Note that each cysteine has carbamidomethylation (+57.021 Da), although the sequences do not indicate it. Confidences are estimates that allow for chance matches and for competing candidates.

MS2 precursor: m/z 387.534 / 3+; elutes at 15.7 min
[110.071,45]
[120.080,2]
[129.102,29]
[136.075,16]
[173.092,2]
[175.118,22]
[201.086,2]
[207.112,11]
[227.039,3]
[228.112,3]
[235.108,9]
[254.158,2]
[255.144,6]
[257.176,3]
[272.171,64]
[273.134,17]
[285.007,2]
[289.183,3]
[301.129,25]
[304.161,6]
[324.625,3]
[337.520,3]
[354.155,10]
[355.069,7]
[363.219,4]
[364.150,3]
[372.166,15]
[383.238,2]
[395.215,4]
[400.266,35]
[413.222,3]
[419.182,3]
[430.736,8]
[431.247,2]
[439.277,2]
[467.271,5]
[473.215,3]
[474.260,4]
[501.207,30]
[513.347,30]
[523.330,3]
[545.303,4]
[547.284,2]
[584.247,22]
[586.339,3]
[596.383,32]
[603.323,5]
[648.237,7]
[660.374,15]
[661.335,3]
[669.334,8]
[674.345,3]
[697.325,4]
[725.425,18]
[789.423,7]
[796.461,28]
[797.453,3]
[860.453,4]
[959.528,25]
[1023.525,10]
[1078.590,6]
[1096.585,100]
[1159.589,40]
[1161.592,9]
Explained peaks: [(175.118, "y1"), (272.171, "y2"), (400.266, "y3"), (513.347, "y4"), (257.176, "y4++"), (660.374, "y5"), (789.423, "y6"), (395.215, "y6++"), (860.453, "y7"), (430.736, "y7++"), (1023.525, "y8"), (301.129, "b2"), (372.166, "b3"), (501.207, "b4"), (648.237, "b5"), (324.625, "b5++"), (254.158, "y2-H2O"), (255.144, "y2-NH3"), (383.238, "y3-NH3"), (596.383, "y5-CH4SO"), (725.425, "y6-CH4SO"), (363.219, "y6-CH4SO++"), (796.461, "y7-CH4SO"), (959.528, "y8-CH4SO"), (354.155, "b3-H2O"), (584.247, "b5-CH4SO"), (697.325, "b6-CH4SO"), (273.134, "a2"), (473.215, "a4"), (173.092, "internal AE-CO"), (201.086, "internal AE"), (207.112, "internal YA-CO"), (235.108, "internal YA"), (364.150, "internal YAE"), (110.071, "Imm-H"), (136.075, "Imm-Y")]
Peptide call: HYAEM[Oxidation]LKPR (0.99)
Modifications: oxidation on M5
Calculated mass: 1159.5808 Da
Bond coverage: 8 of 8
Taxon: Drosophila melanogaster
Precursor neutral mass: 1159.580 Da
Order not fixed by the main ion series: none

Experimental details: The origin of the sample is Drosophila melanogaster. The sample: strain: S2 cells; material: nuclear extract; extract: immunoprecipitation eluate. Digestion: trypsin. The instrument in this experiment was Orbitrap Fusion Lumos.